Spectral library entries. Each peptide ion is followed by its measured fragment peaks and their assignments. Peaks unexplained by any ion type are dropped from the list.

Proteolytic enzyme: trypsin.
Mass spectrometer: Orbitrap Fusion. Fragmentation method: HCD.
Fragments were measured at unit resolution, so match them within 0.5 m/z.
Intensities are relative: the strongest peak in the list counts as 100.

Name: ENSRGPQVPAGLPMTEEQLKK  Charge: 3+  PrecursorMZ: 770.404
129.1 10 y1-H2O
147.2 7 y1
226.1 33 b2-H2O
385.3 12 b7^2+
434.8 10 b8^2+
469.2 4 b4-H2O
483.3 6 b9^2+
526.2 6 b5-H2O
547.4 21 b11^2+
552.4 71 y9^2+
603.9 8 b12^2+
645.5 5 y5
721.5 17 y13^2+
762.0 5 y14-H2O^2+
840.4 19 a8
868.4 63 b8
869.4 24 b8 isotope
875.4 21 y7
876.4 9 y7 isotope
1006.5 10 y8
1007.5 5 y8 isotope
1085.5 5 y9-H2O
1086.6 5 y9-NH3
1093.5 33 b11
1094.5 16 b11 isotope
1103.5 100 y9
1104.5 52 y9 isotope
1206.5 43 b12
1207.5 21 b12 isotope
1273.6 8 y11
1274.6 6 y11 isotope
1344.7 6 y12
1441.7 16 y13
1442.7 12 y13 isotope
Certainty: 0.99

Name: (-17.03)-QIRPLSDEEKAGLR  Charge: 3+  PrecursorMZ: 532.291
157.2 19 y1-H2O
175.1 42 y1
240.1 17 b4^2+
288.2 41 y2
337.3 13 y6^2+
345.2 32 y3
381.2 20 b3
401.9 15 y7^2+
416.2 100 y4
544.3 43 y5
591.3 26 b5
673.4 22 y6
793.4 63 b7
794.4 26 b7 isotope
917.5 5 y8
922.4 49 b8
923.3 19 b8 isotope
1033.5 4 b9-H2O
1051.4 41 b9
1052.4 16 b9 isotope
1161.5 2 b10-H2O
Certainty: 0.99

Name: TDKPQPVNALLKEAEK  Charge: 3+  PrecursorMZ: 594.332
129.1 100 y1-H2O
147.2 19 y1
217.0 10 b2
334.2 22 b6^2+
359.3 11 y6^2+
383.8 8 b7^2+
440.8 9 b8^2+
451.4 8 y8^2+
458.2 10 y4-H2O
476.2 26 y4
522.4 33 y14^3+
570.3 24 b5
571.3 11 b5 isotope
588.3 14 precursor-H2O^3+
604.3 20 y5
605.3 7 y5 isotope
606.5 37 y11^2+
661.5 13 y12-H2O^2+
667.2 11 b6
717.4 33 y6
718.7 47 y13^2+
830.4 16 y7
840.5 6 y15^2+
880.3 5 b8
901.5 12 y8
902.5 7 y8 isotope
951.5 12 b9
952.5 5 b9 isotope
998.6 4 y9-NH3
1015.5 32 y9
1016.5 13 y9 isotope
1064.6 6 b10
1177.7 6 b11
1193.7 2 y11-H2O
1194.6 4 y11-NH3
1211.6 48 y11
1212.6 21 y11 isotope
Certainty: 0.99

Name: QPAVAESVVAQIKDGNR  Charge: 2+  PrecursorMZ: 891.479
175.1 15 y1
226.1 10 b2
346.2 25 y3
378.2 11 b4-H2O
379.2 18 b4-NH3
450.2 24 b5-NH3
461.2 7 y4
579.2 11 b6-NH3
589.3 9 y5
593.8 8 y11^2+
665.4 8 b7-H2O
702.2 10 y6
765.4 13 b8-NH3
827.4 19 y16^2+
882.3 100 precursor-H2O^2+
901.5 22 y8
902.4 11 y8 isotope
1000.4 27 y9
1001.4 9 y9 isotope
1186.6 28 y11
1187.6 7 y11 isotope
1315.7 17 y12
1316.8 11 y12 isotope
1386.8 26 y13
1387.8 9 y13 isotope
1419.6 8 b14-NH3
1556.7 9 y15
Certainty: 0.99

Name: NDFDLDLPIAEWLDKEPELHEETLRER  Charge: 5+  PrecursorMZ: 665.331
120.2 11 imm(F)
159.0 11 imm(W)
175.1 11 y1
230.1 22 b2
377.1 11 b3
492.1 11 b4
535.4 7 y8^2+
591.9 8 y9^2+
704.9 40 y11^2+
760.9 54 y18^3+
769.5 13 y12^2+
798.6 21 y19^3+
831.0 100 y20^3+
833.3 19 b7
834.1 12 b7 isotope
868.8 13 y21^3+
891.0 28 y14^2+
947.6 20 y15^2+
1040.6 17 y16^2+
1105.0 9 y17^2+
1140.7 17 y18^2+
1245.7 8 y20^2+
Certainty: 0.99

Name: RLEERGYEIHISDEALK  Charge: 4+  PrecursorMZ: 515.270
129.1 49 a1 or y1-H2O
147.1 36 y1
260.2 9 y2
331.3 7 y3
399.2 13 b3
428.8 48 b10^3+
457.0 21 y8^2+
460.3 13 y4
495.4 19 b12^3+
517.4 95 b8^2+
533.8 64 b13^3+
573.7 45 b9^2+
576.7 59 b14^3+
600.4 47 b15^3+
642.4 100 b10^2+
662.3 48 y6
775.4 26 y7
776.4 9 y7 isotope
800.0 11 b13^2+
864.5 18 b14^2+
900.0 28 b15^2+
912.5 2 y8
913.6 1 y8 isotope
1146.5 1 b9
Certainty: 0.99